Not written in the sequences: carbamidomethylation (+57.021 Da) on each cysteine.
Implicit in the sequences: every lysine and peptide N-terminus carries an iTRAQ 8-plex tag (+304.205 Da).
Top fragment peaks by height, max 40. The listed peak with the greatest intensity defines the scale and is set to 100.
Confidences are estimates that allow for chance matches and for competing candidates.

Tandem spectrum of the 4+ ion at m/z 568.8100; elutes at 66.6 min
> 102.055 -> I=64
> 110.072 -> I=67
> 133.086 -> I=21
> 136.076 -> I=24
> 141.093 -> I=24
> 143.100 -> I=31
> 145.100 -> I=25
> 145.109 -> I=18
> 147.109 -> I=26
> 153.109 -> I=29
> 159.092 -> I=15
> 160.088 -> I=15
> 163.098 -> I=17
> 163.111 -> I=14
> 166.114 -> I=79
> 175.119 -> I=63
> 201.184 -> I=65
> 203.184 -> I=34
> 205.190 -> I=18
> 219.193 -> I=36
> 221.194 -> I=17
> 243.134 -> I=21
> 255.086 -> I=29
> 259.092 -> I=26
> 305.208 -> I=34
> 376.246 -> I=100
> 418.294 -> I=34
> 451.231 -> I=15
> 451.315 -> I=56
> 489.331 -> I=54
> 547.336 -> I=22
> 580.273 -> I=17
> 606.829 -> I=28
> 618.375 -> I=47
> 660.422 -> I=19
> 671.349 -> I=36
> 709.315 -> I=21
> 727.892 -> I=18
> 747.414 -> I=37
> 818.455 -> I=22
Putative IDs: {"ALEEALEAKEEFER": "almost certain, 99%"}
PTMs: only the fixed ones
Chemical formula: C86[13C]14H162N24[15N]2O33
Theoretical neutral mass: 2271.2208 Da
Mass error: -4.4 ppm
Bond coverage: 11 of 13
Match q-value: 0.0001
Source protein: Myosin-10 (MYH10, P35580)
Organism: Homo sapiens
Measured neutral mass: 2271.211 Da
Order taken from the database: A8-K9, F12-E13
Ion assignments: 175.119 -> y1 +R, 451.231 -> y3 +FE, 580.273 -> y4 +E, 709.315 -> y5 +E, 606.829 -> y7^2+ +AK, 671.349 -> y8^2+ +E, 727.892 -> y9^2+ +L, 376.246 -> b1 +A, 489.331 -> b2 +L, 618.375 -> b3 +E, 747.414 -> b4 +E, 818.455 -> b5 +A, 102.055 -> Imm-E

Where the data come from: The sample comes from Homo sapiens. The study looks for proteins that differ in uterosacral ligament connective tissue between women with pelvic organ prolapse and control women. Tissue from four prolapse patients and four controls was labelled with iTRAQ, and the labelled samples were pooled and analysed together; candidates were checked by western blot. Conditions of this sample: material: uterosacral ligament connective tissue. Proteins were proteolysed with trypsin. Measured on Q Exactive.